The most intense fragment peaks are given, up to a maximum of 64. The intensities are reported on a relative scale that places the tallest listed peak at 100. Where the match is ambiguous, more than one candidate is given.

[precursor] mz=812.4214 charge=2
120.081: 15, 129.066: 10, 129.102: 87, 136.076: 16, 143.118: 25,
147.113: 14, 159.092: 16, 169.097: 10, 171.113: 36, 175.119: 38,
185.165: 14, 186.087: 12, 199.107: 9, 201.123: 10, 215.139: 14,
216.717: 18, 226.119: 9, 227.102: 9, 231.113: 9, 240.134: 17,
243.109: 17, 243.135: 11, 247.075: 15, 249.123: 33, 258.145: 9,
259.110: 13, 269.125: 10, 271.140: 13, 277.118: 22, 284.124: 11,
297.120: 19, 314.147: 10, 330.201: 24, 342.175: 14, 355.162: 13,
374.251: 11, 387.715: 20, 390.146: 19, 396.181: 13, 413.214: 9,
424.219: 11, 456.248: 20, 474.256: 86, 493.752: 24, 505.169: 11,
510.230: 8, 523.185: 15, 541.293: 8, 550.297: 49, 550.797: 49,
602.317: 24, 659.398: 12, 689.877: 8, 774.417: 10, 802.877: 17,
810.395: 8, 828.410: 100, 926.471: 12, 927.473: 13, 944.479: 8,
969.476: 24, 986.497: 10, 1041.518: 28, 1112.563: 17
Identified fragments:
- y1-H2O+, 129.102
- a2+, 143.118
- y1+, 147.113
- b2+, 171.113
- AGG internal, 186.087
- GAP internal, 226.119
- GNA internal, 243.109
- y2-H2O+, 258.145
- VGN internal, 271.140
- PEG internal, 284.124
- GNAA internal, 314.147
- VGNA internal, 342.175
- PEGA internal, 355.162
- b5-NH3+, 424.219
- y4-H2O+, 456.248
- y4+, 474.256
- y6+, 602.317
- y8-H2O+, 810.395
- y8+, 828.410
- y9+, 927.473
- y11+, 1041.518
- y12+, 1112.563
Sequences that fit:
  AVVGNAAGGVPEGAPTEK (confidence 0.90)
Mods: none | Calculated mass: 1622.8264 Da | Bonds covered: 8 of 17 | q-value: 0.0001 | Measured neutral mass: 1622.828 Da | Peptide ends: one end was not made by the enzyme | Stretches of unproven order: A1-V2, V3-A6, P11-E12, G13-A14, P15-E17

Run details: Recorded for this sample: organism: Alternaria alternata; material: resting conidia. Protein cleavage by trypsin. Data acquired on Q Exactive.